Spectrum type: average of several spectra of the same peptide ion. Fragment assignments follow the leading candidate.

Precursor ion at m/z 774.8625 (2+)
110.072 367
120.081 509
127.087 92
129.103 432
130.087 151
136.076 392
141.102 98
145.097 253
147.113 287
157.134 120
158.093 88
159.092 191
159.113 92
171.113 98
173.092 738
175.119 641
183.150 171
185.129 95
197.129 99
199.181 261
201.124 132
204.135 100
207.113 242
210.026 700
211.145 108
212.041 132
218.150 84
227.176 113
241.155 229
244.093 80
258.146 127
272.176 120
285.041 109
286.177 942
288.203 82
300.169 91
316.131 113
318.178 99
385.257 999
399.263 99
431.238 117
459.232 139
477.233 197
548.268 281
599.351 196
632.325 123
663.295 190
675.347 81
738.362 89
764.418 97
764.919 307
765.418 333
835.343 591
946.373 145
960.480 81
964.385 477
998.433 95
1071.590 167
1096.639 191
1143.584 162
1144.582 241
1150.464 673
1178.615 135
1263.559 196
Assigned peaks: 147.113 is y1 +K, 477.233 is y4 +SQS[+27.9949], 548.268 is y5 +A, 663.295 is y6 +D, 835.343 is y8 +GD, 964.385 is y9 +E, 1150.464 is y10 +W, 1263.559 is y11 +I, 173.092 is b2 +TA, 286.177 is b3 +I, 399.263 is b4 +I, 129.103 is y1-H2O, 130.087 is y1-NH3, 946.373 is y9-H2O, 145.097 is a2, 159.092 is immonium W
Proposed peptide: TAIIWEGDDASQS[+27.9949]K (prob. 50%); alternatively TAIIWEGDDAS[+27.9949]QSK (prob. 50%)

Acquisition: The origin of the sample is Escherichia coli. Fragmented using HCD.